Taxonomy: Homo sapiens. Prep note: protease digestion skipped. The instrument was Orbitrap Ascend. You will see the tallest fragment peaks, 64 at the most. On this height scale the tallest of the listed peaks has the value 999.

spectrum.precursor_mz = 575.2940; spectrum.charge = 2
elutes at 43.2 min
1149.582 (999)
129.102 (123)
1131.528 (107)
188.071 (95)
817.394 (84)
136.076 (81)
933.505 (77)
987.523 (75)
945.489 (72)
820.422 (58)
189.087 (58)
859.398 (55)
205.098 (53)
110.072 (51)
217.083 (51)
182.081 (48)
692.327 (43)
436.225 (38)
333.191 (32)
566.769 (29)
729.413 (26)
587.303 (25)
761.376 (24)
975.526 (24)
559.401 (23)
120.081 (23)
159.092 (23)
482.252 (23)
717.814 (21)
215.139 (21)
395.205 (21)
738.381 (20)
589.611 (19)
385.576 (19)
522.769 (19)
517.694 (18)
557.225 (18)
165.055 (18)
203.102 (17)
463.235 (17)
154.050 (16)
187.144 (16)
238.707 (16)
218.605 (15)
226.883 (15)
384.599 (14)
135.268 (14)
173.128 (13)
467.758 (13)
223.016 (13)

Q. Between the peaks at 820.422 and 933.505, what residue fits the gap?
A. The gap amounts to 113.083; the matching residue is leucine or isoleucine (L/I) at residue mass 113.084.

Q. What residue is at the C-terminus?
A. Tryptophan, i.e. W.

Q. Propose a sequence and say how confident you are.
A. SELKETEKW
Conf.: 99%

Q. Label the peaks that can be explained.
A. {"159.092": "imm. W", "189.087": "a2", "205.098": "y1", "217.083": "b2", "333.191": "y2", "522.769": "y8-H2O++", "587.303": "b5", "692.327": "y5", "817.394": "b7", "820.422": "y6", "933.505": "y7", "945.489": "b8", "1149.582": "p"}

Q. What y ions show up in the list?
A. y1, y2, y5, y6 and y7.

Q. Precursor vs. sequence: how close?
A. The m/z should be 575.2930 in theory, so the error is +1.8 ppm.